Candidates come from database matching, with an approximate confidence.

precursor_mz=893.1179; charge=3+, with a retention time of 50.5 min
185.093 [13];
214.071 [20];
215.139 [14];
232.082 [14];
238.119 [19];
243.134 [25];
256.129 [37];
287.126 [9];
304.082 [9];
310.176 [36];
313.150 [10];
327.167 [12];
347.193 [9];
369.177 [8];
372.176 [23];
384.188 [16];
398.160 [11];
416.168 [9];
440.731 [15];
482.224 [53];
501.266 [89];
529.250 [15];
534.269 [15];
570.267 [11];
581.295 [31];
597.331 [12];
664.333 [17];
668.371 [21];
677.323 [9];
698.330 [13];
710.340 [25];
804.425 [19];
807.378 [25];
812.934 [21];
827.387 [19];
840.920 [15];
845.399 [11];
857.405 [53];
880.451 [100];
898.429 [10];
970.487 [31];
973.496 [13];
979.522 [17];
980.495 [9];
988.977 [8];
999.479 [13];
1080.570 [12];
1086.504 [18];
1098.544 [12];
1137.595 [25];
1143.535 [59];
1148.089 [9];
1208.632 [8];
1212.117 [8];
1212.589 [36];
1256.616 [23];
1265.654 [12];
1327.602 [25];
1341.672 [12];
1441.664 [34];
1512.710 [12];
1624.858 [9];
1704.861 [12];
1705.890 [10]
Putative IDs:
1. SPAGAWQFKPVGDAGAGTVPDAHIE[+14.0157]GK 0.85
Molecular formula: C120H181N33O37; Theoretical neutral mass: 2676.3296 Da; Cleavages seen: 18 of 26; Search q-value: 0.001; Measured neutral mass: 2676.332 Da
Peaks accounted for:
mz,ion
347.19,y3
597.33,y5
668.37,y6
880.45,y8
440.73,y8 2+
979.52,y9
1080.57,y10
1137.60,y11
1208.63,y12
1265.65,y13
1704.86,y18
185.09,b2
256.13,b3
313.15,b4
384.19,b5
570.27,b6
698.33,b7
845.40,b8
973.50,b9
1341.67,b13
238.12,b3-H2O
827.39,b8-H2O
840.92,b18-H2O 2+
369.18,internal-PVGD
534.27,internal-PDAHI
677.32,internal-PDAHIE[+14.0157]

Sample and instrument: The sample was taken from Maribacter sp. MAR_2009_72. Cells pelleted, bead-beating lysis, short SDS-PAGE run, in-gel trypsin digestion, C18 desalting; EASY-nLC 1200 with self-packed C18 column, 85 min gradient, Q Exactive HF data-dependent top 15 acquisition, label-free quantification. Experimental condition: strain: MAR_2009_72 (DSM 29384); material: cells; medium: HaHa_100V with 0.3 g/L casamino acids; treatment: galactose; dose: 2 g/L; time: harvest at OD600 0.25. The digestion used trypsin. Mass spectrometer Q Exactive HF, fragmentation HCD.